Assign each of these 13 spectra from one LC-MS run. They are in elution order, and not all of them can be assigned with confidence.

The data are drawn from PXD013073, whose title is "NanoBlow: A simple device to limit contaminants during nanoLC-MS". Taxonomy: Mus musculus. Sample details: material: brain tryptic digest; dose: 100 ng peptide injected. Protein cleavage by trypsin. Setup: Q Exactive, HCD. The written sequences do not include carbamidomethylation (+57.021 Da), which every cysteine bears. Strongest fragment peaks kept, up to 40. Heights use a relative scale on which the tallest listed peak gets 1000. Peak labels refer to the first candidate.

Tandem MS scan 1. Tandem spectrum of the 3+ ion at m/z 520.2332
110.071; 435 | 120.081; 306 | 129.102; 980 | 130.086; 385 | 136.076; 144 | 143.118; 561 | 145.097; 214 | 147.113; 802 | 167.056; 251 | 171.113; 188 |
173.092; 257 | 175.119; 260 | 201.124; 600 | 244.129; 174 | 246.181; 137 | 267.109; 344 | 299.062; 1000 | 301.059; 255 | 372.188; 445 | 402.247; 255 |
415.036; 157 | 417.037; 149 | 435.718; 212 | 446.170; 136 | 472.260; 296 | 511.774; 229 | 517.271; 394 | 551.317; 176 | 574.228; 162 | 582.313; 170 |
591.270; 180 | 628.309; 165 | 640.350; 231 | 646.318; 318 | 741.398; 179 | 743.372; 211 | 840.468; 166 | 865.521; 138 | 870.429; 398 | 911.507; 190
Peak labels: immonium H = 110.071, immonium Y = 136.076, y1 = 175.119, y6++ = 372.188, y3 = 402.247, b3 = 446.170, y4 = 517.271, b4 = 574.228, y5-H2O = 628.309, y5 = 646.318, y6 = 743.372
Best hit: H[Oxidation]EYQANGPEDLNR (tentative)

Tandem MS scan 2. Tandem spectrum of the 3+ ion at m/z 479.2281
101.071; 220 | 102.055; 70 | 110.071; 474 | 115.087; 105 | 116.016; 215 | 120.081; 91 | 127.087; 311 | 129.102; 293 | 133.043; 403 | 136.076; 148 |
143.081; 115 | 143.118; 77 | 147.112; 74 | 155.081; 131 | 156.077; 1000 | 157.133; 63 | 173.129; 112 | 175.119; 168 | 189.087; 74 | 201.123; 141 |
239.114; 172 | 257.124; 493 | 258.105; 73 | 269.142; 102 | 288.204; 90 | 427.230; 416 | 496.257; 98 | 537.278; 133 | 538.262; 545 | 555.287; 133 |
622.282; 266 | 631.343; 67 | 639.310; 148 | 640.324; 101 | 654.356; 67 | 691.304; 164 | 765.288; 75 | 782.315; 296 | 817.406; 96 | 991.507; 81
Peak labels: immonium Q = 101.071, immonium H = 110.071, immonium C(cam) = 133.043, immonium Y = 136.076, y1 = 156.077, y2-H2O = 239.114, y2 = 257.124, y5-H2O++ = 269.142, y4 = 427.230, y5-H2O = 537.278, y5-NH3 = 538.262, y5 = 555.287, b5 = 622.282, y6 = 654.356, b6-NH3 = 765.288, b6 = 782.315
Best hit: KYNTDCVQGLTH (firm)
Explained intensity: 63%
From protein: Sodium/potassium-transporting ATPase subunit alpha-3 (Atp1a3, Q6PIC6)

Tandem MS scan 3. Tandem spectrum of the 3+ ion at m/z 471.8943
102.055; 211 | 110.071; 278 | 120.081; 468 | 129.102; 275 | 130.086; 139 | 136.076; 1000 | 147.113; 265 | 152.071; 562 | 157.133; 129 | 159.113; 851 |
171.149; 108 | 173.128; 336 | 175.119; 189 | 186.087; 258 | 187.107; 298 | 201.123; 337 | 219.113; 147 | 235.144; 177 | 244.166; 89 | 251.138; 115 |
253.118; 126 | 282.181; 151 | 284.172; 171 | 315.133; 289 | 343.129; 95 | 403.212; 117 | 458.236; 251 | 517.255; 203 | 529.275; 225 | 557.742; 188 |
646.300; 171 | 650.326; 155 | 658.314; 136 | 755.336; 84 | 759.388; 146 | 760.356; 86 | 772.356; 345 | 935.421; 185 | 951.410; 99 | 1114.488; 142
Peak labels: none
Best hit: no confident match

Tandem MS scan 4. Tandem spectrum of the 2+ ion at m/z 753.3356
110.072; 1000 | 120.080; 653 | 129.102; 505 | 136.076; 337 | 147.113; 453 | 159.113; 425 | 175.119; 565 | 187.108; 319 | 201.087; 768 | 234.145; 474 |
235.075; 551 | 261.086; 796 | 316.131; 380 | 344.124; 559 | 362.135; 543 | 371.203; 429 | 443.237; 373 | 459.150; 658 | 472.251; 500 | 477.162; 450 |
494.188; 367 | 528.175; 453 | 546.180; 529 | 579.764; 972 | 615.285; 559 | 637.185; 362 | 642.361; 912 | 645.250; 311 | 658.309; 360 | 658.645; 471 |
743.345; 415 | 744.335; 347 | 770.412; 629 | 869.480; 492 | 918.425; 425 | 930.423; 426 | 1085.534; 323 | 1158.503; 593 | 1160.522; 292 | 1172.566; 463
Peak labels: immonium H = 110.072, y1-H2O = 129.102, immonium Y = 136.076, y1 = 147.113, y2 = 234.145, b2 = 261.086, b3-H2O = 344.124, b3 = 362.135, y3 = 371.203, b4-H2O = 459.150, y4 = 472.251, b4 = 477.162, b5 = 637.185, y6 = 642.361, precursor-H2O++ = 744.335, y7 = 770.412, y8 = 869.480
Best hit: YN[Ammonia-loss]TDCVQGLTHSK (fair)

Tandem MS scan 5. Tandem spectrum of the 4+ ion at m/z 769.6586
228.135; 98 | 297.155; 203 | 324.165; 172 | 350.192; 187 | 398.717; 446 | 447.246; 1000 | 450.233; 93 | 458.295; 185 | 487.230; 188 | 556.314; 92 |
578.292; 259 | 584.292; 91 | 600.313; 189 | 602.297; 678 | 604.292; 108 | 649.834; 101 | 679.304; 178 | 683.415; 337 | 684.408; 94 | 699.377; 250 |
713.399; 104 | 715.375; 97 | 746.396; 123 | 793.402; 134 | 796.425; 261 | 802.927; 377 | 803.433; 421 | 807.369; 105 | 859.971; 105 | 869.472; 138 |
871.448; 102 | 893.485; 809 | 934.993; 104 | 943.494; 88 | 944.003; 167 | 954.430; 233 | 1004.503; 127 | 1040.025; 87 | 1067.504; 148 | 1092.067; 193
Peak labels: internal IN = 228.135, b3 = 324.165, y7++ = 350.192, y8++ = 398.717, y9++ = 447.246, internal PPSPA = 450.233, b4 = 487.230, b11++ = 578.292, b5 = 600.313, y7 = 699.377, b6 = 713.399, y8 = 796.425, b15++ = 802.927, b15++ iso1 = 803.433, y9 = 893.485, b18-NH3++ = 934.993, b18++ = 943.494, b18++ iso1 = 944.003, y10-H2O = 1004.503, b21++ = 1092.067
Best hit: VSHYIINSSGPRPPVPPSPAQ[Deamidated]PPPGVSPSR (speculative); or VSHYIIN[Deamidated]SSGPRPPVPPSPAQPPPGVSPSR (speculative)
These differ only in where the modification sits.

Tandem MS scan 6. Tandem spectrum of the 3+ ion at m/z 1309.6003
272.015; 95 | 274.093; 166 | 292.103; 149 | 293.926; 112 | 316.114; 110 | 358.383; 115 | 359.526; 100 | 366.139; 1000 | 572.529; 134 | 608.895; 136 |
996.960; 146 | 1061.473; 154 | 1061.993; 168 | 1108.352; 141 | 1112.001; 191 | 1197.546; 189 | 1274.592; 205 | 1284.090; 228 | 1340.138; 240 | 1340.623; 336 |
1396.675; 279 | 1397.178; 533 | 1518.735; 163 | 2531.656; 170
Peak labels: internal GEE = 316.114, b16++ = 996.960, b17++ = 1061.473, b18++ = 1112.001, b22++ = 1284.090, b23++ = 1340.623, b24++ = 1397.178
Best hit: RAACEQLHQQQQQQ[Deamidated]QEETTAATLLLQGEEEGEED (speculative); or RAACEQLHQQQQQ[Deamidated]QQEETTAATLLLQGEEEGEED (speculative); or RAACEQLHQQ[Deamidated]QQQQQEETTAATLLLQGEEEGEED (speculative); or RAACEQLHQ[Deamidated]QQQQQQEETTAATLLLQGEEEGEED (speculative)
These differ only in where the modification sits.

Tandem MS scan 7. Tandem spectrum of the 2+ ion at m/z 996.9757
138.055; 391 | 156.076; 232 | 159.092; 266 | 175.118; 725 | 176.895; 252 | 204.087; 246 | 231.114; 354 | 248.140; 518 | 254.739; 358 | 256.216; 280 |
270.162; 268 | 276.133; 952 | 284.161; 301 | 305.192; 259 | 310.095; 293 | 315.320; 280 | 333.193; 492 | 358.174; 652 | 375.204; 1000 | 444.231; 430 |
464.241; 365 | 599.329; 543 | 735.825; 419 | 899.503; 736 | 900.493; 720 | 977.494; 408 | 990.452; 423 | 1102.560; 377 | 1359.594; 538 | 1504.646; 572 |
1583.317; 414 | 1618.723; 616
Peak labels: immonium W = 159.092, a2 = 248.140, b2 = 276.133, y2 = 333.193, b3-NH3 = 358.174, b3 = 375.204, y3-NH3 = 444.231, b5-H2O = 599.329, y7 = 899.503, y11-NH3 = 1359.594, y13 = 1618.723
Best hit: QFVLQ[Deamidated]CDSDPELVQWK (speculative); or QFVLQCDSDPELVQ[Deamidated]WK (speculative)
These differ only in where the modification sits.

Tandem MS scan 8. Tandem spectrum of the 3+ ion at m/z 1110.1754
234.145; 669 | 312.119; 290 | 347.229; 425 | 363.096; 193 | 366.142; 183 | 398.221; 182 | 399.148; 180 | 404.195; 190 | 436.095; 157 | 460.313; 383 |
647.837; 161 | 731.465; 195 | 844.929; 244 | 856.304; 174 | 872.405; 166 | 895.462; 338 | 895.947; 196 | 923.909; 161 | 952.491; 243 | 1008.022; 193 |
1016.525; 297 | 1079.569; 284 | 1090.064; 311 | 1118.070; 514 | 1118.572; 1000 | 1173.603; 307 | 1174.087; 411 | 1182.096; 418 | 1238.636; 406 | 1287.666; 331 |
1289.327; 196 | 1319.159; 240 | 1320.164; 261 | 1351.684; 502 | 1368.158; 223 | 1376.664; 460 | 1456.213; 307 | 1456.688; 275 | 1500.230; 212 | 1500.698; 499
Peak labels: y2 = 234.145, b3-H2O = 312.119, y3 = 347.229, internal SCD = 363.096, b4-H2O = 399.148, internal CDC = 436.095, y4 = 460.313, y14++ = 647.837, y7 = 731.465, y18++ = 844.929, y19++ = 895.462, y21-NH3++ = 1008.022, y21++ = 1016.525, y11 = 1079.569, y22++ = 1090.064, y23++ = 1118.572, y24-H2O++ = 1173.603, y24-NH3++ = 1174.087, y26++ = 1319.159, y15 = 1351.684, y27-NH3++ = 1368.158, y27++ = 1376.664, y28++ = 1456.688
Best hit: EAESCDCLQGFQ[Deamidated]LTHSLGGGTGSGM[Oxidation]GTLLISK (fair)

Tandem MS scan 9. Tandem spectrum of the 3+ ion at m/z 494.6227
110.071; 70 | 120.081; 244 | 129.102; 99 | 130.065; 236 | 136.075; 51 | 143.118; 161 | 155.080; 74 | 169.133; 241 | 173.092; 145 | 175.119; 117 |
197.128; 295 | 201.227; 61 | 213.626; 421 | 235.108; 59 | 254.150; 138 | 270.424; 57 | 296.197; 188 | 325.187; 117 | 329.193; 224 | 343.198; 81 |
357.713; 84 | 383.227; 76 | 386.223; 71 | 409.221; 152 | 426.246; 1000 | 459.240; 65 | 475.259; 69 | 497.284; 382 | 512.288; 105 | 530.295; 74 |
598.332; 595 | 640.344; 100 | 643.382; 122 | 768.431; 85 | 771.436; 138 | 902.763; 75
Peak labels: immonium F = 120.081, internal PG = 155.080, a2 = 169.133, internal TA = 173.092, y1 = 175.119, b2 = 197.128, y4++ = 213.626, internal SF = 235.108, b3 = 296.197, y3 = 329.193, internal AGIT = 343.198, b4 = 383.227, y4-NH3 = 409.221, y4 = 426.246, y5 = 497.284, b5-H2O = 512.288, b5 = 530.295, y6 = 598.332, b6 = 643.382, y8 = 768.431, b8 = 771.436
Best hit: PVVSFIAGITAPPGR (firm)
Explained intensity: 77%
From protein: Succinate--CoA ligase [ADP/GDP-forming] subunit alpha, mitochondrial (Suclg1, Q9WUM5)

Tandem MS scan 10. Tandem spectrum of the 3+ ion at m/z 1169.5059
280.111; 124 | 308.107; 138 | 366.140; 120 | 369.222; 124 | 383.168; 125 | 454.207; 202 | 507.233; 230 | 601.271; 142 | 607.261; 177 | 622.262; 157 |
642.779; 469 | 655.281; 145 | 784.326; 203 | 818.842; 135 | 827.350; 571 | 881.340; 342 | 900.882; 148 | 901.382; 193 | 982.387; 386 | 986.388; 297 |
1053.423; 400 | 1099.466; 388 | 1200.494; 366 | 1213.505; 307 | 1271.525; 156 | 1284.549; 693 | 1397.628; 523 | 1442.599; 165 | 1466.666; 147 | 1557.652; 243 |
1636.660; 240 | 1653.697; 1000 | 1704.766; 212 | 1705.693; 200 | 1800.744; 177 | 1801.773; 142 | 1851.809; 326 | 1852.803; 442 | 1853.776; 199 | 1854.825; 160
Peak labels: y4 = 507.233, y5 = 622.262, y8 = 881.340, y9 = 982.387, y11 = 1200.494, y12 = 1271.525
Best hit: QS[Phospho]FTGHISDINAVSFFPSGYAFATGSDDATCR (speculative); or QSFT[Phospho]GHISDINAVSFFPSGYAFATGSDDATCR (speculative); or QSFTGHISDINAVSFFPS[Phospho]GYAFATGSDDATCR (speculative); or QSFTGHIS[Phospho]DINAVSFFPSGYAFATGSDDATCR (speculative)
These differ only in where the modification sits.

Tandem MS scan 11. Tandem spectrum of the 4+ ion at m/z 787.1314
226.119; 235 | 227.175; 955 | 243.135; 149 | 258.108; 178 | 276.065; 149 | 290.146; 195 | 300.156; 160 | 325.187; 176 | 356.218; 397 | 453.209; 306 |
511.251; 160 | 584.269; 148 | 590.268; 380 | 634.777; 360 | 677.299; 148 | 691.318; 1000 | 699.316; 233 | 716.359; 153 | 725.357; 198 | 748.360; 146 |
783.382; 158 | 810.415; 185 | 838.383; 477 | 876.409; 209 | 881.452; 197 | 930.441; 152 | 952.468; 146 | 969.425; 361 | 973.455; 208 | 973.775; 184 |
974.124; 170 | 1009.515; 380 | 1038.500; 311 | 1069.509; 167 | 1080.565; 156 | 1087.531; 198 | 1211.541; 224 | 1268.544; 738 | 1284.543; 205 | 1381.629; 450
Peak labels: internal PQ = 226.119, b2 = 227.175, internal LE = 243.135, internal ADA = 258.108, y2 = 290.146, internal DAI = 300.156, internal PQV = 325.187, b3 = 356.218, y3 = 453.209, internal PQVAD = 511.251, y4 = 590.268, y10++ = 634.777, y5 = 691.318, y19+++ = 716.359, y13++ = 783.382, y6 = 838.383, y15++ = 876.409, y24+++ = 930.441, b25+++ = 952.468, y7 = 969.425, y25+++ = 973.455, y18++ = 1038.500, b9 = 1069.509, y9 = 1211.541, y10 = 1268.544, y11 = 1381.629
Best hit: LLEM[Oxidation]NLMHAPQVADAILGNQMFTHYDR isolated at M+1 (tentative); or LLEMN[Deamidated]LM[Oxidation]HAPQVADAILGNQMFTHYDR (speculative); or LLEM[Oxidation]N[Deamidated]LMHAPQVADAILGNQMFTHYDR (speculative)

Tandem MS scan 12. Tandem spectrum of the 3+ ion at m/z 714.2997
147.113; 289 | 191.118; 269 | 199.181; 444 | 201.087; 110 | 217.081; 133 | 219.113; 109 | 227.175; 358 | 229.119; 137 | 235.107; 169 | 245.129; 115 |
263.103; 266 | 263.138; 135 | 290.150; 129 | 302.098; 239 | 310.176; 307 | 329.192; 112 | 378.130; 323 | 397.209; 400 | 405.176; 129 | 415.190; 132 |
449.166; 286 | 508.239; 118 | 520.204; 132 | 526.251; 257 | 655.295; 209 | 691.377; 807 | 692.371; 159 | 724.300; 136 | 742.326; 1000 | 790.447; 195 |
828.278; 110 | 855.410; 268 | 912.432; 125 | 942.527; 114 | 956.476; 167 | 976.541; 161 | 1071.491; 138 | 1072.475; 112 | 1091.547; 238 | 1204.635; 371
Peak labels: y1 = 147.113, b3 = 290.150, y2 = 310.176, y3 = 397.209, b4 = 405.176, y4-H2O = 508.239, y4 = 526.251, y5 = 655.295, y6 = 742.326, b8 = 828.278, y7 = 855.410, y9 = 1071.491
Best hit: AAFDDAIAELDTLSEESYK with an iron(III) ion in place of three protons (+52.911 Da) (unlocalised) (good)
From protein: 14-3-3 protein epsilon (Ywhae, P62259)

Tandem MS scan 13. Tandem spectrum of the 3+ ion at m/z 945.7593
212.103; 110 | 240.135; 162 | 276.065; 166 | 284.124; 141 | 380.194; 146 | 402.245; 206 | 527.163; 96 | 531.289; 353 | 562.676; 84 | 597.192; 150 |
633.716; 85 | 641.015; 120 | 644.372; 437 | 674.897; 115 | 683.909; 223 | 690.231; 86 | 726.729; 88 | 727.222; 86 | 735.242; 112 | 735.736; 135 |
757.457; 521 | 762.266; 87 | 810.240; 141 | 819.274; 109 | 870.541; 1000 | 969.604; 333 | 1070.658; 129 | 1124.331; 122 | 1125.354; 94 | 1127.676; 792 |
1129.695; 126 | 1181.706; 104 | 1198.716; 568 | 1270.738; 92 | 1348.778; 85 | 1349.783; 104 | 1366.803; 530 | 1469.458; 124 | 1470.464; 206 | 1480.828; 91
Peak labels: internal NP = 212.103, internal PAA = 240.135, b2 = 276.065, y3 = 402.245, y4 = 531.289, y5 = 644.372, y13-H2O++ = 674.897, y13++ = 683.909, y6 = 757.457, y7 = 870.541, y8 = 969.604, y9 = 1070.658, y10 = 1127.676, y11 = 1198.716, y13-NH3 = 1349.783, y13 = 1366.803, b13 = 1469.458, b13 iso1 = 1470.464
Best hit: DCVGPEVENACANPAAGTVILLENLR, carrying an iron(III) ion in place of three protons (+52.911 Da) at an undetermined site (good)
From protein: Phosphoglycerate kinase 1 (Pgk1, P09411)